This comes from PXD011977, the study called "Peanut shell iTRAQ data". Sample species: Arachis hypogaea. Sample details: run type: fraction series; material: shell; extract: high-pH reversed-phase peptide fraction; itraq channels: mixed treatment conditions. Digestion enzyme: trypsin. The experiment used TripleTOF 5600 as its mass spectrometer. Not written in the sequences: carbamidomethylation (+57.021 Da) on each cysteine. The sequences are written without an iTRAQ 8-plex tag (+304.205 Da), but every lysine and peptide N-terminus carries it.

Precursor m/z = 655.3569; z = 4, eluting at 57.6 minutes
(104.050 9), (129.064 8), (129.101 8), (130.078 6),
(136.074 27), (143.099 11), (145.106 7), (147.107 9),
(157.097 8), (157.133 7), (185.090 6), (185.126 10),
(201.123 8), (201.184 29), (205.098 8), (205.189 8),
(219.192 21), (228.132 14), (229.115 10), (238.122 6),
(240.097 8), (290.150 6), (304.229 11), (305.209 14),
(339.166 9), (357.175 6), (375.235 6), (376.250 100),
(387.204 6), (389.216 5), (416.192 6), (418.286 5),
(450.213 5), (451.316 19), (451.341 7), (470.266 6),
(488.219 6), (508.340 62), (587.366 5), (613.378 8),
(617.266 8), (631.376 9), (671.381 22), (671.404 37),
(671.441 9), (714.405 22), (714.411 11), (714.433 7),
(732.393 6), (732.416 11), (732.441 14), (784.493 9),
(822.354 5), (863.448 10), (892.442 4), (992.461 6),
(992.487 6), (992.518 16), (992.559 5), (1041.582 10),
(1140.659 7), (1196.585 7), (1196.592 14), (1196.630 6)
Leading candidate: unassigned